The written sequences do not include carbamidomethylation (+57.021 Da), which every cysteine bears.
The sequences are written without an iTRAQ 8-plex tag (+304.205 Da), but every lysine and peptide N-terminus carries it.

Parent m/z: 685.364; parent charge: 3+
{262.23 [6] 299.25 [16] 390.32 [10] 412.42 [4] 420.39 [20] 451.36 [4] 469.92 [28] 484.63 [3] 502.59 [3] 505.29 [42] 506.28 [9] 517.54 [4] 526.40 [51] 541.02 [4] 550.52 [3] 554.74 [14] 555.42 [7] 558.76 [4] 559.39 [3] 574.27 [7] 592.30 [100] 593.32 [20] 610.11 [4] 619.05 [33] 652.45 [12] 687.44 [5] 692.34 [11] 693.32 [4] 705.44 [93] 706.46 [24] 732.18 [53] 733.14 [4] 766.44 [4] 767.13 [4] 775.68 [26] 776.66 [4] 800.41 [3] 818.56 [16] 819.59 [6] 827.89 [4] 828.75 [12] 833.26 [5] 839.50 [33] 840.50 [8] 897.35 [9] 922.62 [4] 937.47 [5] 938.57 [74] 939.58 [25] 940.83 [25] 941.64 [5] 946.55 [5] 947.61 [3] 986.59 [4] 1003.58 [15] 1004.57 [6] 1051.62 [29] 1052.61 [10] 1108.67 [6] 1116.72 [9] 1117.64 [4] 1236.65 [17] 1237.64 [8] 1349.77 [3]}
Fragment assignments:
m/z 592.30: y(5)+
m/z 705.44: y(6)+
m/z 938.57: b(6)+
m/z 732.18: b(11)++
m/z 526.40: b(7)++
m/z 505.29: y(4)+
m/z 839.50: b(5)+
m/z 619.05: b(9)++
m/z 1051.62: b(7)+
m/z 469.92: b(6)++
m/z 775.68: b(12)++
m/z 940.83: b(15)++
m/z 939.58: b(6)+ M+1
m/z 706.46: y(6)+ M+1
m/z 420.39: b(1)+
m/z 593.32: y(5)+ M+1
m/z 1236.65: b(9)+
m/z 818.56: y(7)+
m/z 1003.58: y(9)+
m/z 554.74: b(8)++
m/z 692.34: b(4)+
m/z 390.32: y(3)+
m/z 1052.61: b(7)+ M+1
m/z 1116.72: y(10)+
m/z 506.28: y(4)+ M+1
m/z 897.35: b(14)++
m/z 1237.64: b(9)+ M+1
m/z 840.50: b(5)+ M+1
m/z 574.27: y(5)-H2O+
m/z 1108.67: b(8)+
m/z 262.23: y(2)+
m/z 1004.57: y(9)+ M+1
m/z 819.59: y(7)+ M+1
m/z 946.55: y(8)+
m/z 687.44: y(6)-H2O+
m/z 1117.64: y(10)+ M+1
m/z 693.32: b(4)+ M+1
m/z 986.59: y(9)-NH3+
m/z 502.59: y(9)++
m/z 947.61: y(8)+ M+1
m/z 1349.77: b(10)+
m/z 800.41: y(7)-H2O+
Plausible peptides: {"DTGNFVIGQILSDQSR": 0.99}
Matched intensity: 88%; Backbone bonds with an ion: 13 of 15

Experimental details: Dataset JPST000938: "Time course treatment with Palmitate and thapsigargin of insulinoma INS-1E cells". The sample was prepared from Rattus rattus. The sample: material: INS-1E insulinoma cells; strain: INS-1E. Digestion protease: trypsin. Instrument = LTQ Orbitrap Velos; fragmentation = CID. Low-resolution MS/MS; allow 0.5 m/z on fragment masses.